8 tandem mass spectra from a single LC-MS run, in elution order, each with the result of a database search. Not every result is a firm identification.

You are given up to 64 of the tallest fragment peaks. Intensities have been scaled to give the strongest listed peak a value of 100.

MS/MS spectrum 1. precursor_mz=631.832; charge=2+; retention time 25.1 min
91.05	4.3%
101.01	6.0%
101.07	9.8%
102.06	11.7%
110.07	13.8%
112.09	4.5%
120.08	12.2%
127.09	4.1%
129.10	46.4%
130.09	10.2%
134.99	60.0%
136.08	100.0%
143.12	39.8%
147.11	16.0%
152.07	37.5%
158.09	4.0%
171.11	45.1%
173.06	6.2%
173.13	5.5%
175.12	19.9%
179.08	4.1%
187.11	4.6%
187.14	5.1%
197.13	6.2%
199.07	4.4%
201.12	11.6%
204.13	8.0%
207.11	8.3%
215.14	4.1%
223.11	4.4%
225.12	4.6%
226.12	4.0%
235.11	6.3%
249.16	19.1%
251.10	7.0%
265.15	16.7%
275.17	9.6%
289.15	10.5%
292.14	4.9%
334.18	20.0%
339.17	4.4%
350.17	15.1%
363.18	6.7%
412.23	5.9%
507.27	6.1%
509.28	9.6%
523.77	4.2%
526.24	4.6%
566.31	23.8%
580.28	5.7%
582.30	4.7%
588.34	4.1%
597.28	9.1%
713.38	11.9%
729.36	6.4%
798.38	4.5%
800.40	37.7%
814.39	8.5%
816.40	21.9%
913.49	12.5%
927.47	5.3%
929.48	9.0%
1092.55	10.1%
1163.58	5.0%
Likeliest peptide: not identified

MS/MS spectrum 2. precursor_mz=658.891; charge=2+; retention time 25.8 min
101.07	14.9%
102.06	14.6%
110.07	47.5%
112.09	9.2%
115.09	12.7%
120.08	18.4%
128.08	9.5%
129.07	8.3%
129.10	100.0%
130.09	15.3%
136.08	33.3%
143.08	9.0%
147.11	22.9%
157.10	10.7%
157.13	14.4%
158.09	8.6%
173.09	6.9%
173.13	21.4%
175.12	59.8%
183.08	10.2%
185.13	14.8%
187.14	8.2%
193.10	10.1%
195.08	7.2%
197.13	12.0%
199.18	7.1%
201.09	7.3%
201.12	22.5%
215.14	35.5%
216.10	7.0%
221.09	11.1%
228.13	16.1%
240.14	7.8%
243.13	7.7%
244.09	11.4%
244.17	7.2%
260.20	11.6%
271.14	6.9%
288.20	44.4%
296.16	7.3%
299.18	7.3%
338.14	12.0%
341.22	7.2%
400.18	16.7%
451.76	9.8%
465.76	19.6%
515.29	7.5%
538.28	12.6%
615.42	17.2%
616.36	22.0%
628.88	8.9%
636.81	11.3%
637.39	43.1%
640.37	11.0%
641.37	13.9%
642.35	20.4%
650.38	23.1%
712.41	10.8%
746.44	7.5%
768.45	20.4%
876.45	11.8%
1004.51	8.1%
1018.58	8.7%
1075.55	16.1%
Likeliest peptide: (carb)-VRLHPFHVIR, 0.75
Assigned peaks:
* 175.12 = y1
* 288.20 = y2
* 768.45 = y6
* 1018.58 = y8
* 143.08 = b1
* 299.18 = b2
* 465.76 = b7^2
* 515.29 = b8^2
* 158.09 = y1-17
* 115.09 = a1
* 650.38 = prec-17^2
* 110.07 = H immonium
* 112.09 = R-17 immonium
* 120.08 = F immonium

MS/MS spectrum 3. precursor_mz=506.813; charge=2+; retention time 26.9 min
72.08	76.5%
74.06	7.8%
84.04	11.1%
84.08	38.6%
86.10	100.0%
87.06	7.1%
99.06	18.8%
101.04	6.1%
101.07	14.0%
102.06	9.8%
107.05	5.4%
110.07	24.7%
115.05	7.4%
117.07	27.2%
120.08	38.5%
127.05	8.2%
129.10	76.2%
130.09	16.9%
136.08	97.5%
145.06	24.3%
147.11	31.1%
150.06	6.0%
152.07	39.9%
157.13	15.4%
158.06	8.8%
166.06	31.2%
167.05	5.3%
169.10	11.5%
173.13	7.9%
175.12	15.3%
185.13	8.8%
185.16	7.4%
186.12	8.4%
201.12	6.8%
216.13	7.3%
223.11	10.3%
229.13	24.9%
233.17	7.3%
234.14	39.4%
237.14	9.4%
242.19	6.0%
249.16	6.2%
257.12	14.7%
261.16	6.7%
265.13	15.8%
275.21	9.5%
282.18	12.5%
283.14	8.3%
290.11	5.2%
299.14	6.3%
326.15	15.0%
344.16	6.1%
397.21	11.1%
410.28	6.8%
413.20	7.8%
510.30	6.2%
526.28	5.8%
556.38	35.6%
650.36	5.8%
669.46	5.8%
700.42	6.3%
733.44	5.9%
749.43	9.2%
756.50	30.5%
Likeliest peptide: (carb)-GGVSLPALKK, 0.65
Assigned peaks:
* 147.11 = y1
* 275.21 = y2
* 556.38 = y5
* 669.46 = y6
* 756.50 = y7
* 101.04 = b1
* 158.06 = b2
* 257.12 = b3
* 344.16 = b4
* 129.10 = y1-18
* 130.09 = y1-17
* 326.15 = b4-18
* 229.13 = a3
* 282.18 = internal LPA
* 410.28 = internal PALK
* 72.08 = V immonium
* 84.08 = K-17 immonium
* 86.10 = L/I immonium

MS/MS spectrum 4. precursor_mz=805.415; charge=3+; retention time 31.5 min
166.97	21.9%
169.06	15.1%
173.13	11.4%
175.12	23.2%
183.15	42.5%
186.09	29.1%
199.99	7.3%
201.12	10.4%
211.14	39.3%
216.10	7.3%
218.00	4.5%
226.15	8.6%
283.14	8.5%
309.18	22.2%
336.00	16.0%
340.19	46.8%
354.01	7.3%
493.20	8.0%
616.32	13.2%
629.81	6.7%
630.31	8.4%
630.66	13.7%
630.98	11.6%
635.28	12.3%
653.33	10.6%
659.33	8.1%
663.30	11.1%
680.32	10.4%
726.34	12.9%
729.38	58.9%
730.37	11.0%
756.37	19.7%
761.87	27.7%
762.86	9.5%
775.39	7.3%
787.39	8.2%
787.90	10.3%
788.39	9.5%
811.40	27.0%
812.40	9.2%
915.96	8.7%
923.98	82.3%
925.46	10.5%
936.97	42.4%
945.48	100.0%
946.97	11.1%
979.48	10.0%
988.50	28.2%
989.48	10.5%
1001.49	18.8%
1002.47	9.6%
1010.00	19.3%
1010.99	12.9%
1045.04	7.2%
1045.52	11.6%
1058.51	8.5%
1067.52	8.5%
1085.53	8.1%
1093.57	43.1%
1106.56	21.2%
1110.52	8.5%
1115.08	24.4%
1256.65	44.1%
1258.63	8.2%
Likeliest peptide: GQPLEPK(carb)VYTMGPPREELSSR, 0.30; alternatively (carb)-GQPLEPKVYTMGPPREELSSR, 0.05
Localization is not certain.
Assigned peaks (first sequence):
* 175.12 = y1
* 1258.63 = y11
* 629.81 = y11^2
* 761.87 = y13^2
* 811.40 = y14^2
* 945.48 = y16^2
* 1010.00 = y17^2
* 1115.08 = y19^2
* 186.09 = b2
* 283.14 = b3
* 936.97 = y16-17^2
* 1001.49 = y17-17^2
* 1106.56 = y19-17^2
* 169.06 = b2-17
* 340.19 = internal PLE

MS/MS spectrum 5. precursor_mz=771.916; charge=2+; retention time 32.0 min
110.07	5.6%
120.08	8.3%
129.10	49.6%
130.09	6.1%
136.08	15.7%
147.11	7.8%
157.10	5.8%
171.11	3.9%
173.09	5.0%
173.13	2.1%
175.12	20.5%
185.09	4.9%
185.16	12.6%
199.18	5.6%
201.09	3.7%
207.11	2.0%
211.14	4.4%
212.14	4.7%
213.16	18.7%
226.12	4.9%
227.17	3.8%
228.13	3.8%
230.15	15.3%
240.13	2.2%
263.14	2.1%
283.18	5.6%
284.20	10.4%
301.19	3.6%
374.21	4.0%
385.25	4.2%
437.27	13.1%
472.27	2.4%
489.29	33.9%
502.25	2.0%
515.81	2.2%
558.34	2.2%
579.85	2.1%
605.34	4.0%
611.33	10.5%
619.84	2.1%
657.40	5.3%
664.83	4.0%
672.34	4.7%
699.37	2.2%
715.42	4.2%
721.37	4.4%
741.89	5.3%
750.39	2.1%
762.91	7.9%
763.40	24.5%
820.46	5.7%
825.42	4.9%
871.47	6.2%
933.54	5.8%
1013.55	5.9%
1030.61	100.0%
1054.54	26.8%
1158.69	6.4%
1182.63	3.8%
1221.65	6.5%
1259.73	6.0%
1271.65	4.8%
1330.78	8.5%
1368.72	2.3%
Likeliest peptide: (fo)-YIPNRGPLDKWR, 0.40
Assigned peaks:
* 175.12 = y1
* 489.29 = y3
* 871.47 = y7
* 619.84 = y10^2
* 672.34 = b5
* 1054.54 = b9
* 1182.63 = b10
* 1368.72 = b11
* 472.27 = y3-17
* 1221.65 = y10-17
* 611.33 = y10-17^2
* 374.21 = a3
* 762.91 = prec-18^2
* 763.40 = prec-17^2
* 136.08 = Y immonium

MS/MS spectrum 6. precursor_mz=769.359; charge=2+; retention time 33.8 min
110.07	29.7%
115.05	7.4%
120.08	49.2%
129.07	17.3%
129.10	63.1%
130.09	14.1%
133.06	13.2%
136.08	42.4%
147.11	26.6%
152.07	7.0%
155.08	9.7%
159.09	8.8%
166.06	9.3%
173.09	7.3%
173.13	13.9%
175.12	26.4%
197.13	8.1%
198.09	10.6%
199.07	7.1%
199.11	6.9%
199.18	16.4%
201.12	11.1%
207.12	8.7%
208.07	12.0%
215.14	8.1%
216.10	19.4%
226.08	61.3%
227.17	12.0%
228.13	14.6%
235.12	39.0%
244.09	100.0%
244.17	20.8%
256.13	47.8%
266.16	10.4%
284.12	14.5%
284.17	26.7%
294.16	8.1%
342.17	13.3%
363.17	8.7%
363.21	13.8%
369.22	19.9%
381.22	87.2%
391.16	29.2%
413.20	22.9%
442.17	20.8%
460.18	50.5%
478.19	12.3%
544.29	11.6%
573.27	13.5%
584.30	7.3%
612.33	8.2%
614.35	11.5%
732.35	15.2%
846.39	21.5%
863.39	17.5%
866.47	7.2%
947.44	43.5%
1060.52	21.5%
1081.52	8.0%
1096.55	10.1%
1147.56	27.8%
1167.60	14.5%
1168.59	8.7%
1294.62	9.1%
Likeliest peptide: (fo)-SQFSLTNGMYPHK, 0.90
Protein match: Large ribosomal subunit protein eL6 (Rpl6, P47911) | Order not fixed by the main ion series: S1-Q2
Assigned peaks:
* 147.11 = y1
* 284.17 = y2
* 381.22 = y3
* 544.29 = y4
* 732.35 = y6
* 846.39 = y7
* 947.44 = y8
* 1060.52 = y9
* 1147.56 = y10
* 1294.62 = y11
* 244.09 = b2
* 391.16 = b3
* 478.19 = b4
* 863.39 = b8
* 129.10 = y1-18
* 130.09 = y1-17
* 266.16 = y2-18
* 363.21 = y3-18
* 226.08 = b2-18
* 460.18 = b4-18
* 573.27 = b5-18
* 216.10 = a2
* 363.17 = a3
* 173.13 = internal SL-28
* 197.13 = internal LT-18
* 201.12 = internal SL
* 207.12 = internal PH-28
* 215.14 = internal LT
* 235.12 = internal PH
* 110.07 = H immonium
* 120.08 = F immonium
* 136.08 = Y immonium

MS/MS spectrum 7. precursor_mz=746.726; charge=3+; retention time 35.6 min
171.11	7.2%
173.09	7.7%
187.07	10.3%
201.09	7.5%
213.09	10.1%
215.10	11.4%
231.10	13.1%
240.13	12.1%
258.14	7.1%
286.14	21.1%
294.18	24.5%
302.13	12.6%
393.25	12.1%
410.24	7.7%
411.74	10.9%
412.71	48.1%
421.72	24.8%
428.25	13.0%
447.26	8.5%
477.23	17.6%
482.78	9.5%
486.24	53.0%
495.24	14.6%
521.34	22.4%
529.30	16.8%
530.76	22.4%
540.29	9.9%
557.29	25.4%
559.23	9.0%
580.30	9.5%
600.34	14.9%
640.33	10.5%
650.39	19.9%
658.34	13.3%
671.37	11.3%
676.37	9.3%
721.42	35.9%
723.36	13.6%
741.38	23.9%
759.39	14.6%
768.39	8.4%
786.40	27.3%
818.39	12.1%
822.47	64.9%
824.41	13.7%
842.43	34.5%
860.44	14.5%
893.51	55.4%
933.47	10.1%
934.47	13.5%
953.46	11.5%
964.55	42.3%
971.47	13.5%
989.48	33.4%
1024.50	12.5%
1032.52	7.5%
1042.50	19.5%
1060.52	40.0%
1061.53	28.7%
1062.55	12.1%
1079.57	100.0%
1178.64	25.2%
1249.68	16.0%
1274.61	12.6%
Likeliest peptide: (fo)-TLKGETTTEAVDAATAEKVFK, 0.85
Protein match: Immunoglobulin G-binding protein G (spg, P06654) | Order not fixed by the main ion series: T1-K3, F20-K21
Assigned peaks:
* 294.18 = y2
* 393.25 = y3
* 521.34 = y4
* 650.39 = y5
* 721.42 = y6
* 822.47 = y7
* 411.74 = y7^2
* 893.51 = y8
* 447.26 = y8^2
* 964.55 = y9
* 482.78 = y9^2
* 1079.57 = y10
* 540.29 = y10^2
* 1178.64 = y11
* 1249.68 = y12
* 934.47 = y18^2
* 428.25 = b4
* 557.29 = b5
* 658.34 = b6
* 759.39 = b7
* 860.44 = b8
* 989.48 = b9
* 495.24 = b9^2
* 1060.52 = b10
* 530.76 = b10^2
* 580.30 = b11^2
* 1274.61 = b12
* 1062.55 = y10-17
* 410.24 = b4-18
* 640.33 = b6-18
* 741.38 = b7-18
* 842.43 = b8-18
* 421.72 = b8-18^2
* 971.47 = b9-18
* 486.24 = b9-18^2
* 1042.50 = b10-18
* 529.30 = a5
* 1032.52 = a10
* 171.11 = internal AV
* 173.09 = internal AT
* 187.07 = internal GE
* 201.09 = internal EA
* 213.09 = internal ET-18
* 215.10 = internal VD
* 231.10 = internal ET
* 240.13 = internal EK-18
* 258.14 = internal EK
* 286.14 = internal AVD
* 302.13 = internal TEA

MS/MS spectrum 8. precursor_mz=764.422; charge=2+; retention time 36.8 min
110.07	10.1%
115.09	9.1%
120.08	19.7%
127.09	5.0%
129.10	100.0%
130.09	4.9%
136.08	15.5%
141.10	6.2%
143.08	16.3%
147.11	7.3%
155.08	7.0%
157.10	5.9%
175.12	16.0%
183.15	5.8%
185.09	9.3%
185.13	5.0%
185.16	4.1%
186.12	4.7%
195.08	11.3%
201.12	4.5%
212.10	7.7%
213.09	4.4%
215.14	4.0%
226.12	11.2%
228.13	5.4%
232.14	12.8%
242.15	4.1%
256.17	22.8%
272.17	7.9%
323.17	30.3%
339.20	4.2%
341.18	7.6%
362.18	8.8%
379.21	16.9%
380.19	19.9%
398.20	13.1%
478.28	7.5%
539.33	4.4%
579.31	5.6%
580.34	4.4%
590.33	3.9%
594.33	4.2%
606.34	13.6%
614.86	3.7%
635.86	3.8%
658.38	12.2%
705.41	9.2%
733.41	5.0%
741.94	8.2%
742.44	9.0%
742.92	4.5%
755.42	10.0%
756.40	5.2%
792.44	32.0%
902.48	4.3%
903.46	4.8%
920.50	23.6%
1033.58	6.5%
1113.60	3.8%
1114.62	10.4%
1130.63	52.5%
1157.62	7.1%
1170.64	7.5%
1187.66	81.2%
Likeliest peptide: unassigned

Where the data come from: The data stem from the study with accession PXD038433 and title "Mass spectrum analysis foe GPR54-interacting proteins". Biological source: Mus musculus. The study asks how the GPCR Gpr54, activated by kisspeptin-10 (Kp-10), controls Src kinase activity in osteoclasts. Gpr54 was immunoprecipitated from RAW264.7 macrophage lysates with or without 20 minutes of Kp-10 treatment, and co-precipitated proteins, especially phosphatases, were identified by label-free mass spectrometry. Anti-Gpr54 co-IP from RAW264.7 whole-cell lysates; on-bead urea/DTT/iodoacetamide, trypsin digestion; nanoLC C18 (15 cm MagicC18) 100 min acetonitrile gradient; Q Exactive data-dependent top-10 MS/MS; Proteome Discoverer label-free search. Sample conditions: strain: RAW264.7; material: macrophage cell line whole-cell lysate; time: 20 minutes; extract: anti-Gpr54 immunoprecipitation, on-bead tryptic digest. The proteins underwent trypsin digestion. Mass spectrometer Q Exactive, fragmentation HCD.